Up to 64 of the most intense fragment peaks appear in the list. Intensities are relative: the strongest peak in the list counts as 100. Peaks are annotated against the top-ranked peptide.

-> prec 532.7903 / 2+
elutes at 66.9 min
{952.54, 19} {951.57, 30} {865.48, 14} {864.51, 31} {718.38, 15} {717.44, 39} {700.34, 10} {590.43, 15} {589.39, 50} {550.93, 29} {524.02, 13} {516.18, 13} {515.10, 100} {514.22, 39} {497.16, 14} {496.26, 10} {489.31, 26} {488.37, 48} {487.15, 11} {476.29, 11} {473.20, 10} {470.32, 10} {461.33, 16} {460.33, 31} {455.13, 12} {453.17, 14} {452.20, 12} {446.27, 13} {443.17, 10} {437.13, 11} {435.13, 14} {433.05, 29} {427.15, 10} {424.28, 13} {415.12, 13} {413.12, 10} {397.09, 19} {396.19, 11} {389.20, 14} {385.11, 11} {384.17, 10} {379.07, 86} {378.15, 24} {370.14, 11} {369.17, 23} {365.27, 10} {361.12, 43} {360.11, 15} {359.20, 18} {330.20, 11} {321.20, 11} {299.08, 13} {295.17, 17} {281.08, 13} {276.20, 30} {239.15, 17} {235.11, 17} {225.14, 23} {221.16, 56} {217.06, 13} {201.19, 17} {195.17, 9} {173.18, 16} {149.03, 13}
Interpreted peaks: {"276.20": "y2", "389.20": "y3", "460.33": "y4", "589.39": "y5", "717.44": "y6", "359.20": "y6^2", "864.51": "y7", "951.57": "y8", "201.19": "b2", "476.29": "b4", "330.20": "b3-H2O", "173.18": "a2", "524.02": "p-H2O^2", "590.43": "y5 M+1", "718.38": "y6 M+1", "865.48": "y7 M+1", "952.54": "y8 M+1"}
Match: LSFQEALRT
ID confidence: 99%
PTMs: none | Formula: C47H77N13O15 | Calculated mass: 1063.5662 Da | Mass error: -0.2 ppm | Intensity explained: 28% | Cleavages seen: 7 of 8 | Measured neutral mass: 1063.566 Da | Peptide ends: one end was not made by the enzyme | Stretches of unproven order: R8-T9

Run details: Digestion enzyme: trypsin. Run on Orbitrap Fusion Lumos, fragmented with HCD. MS2 resolution: low (0.5 m/z tolerance).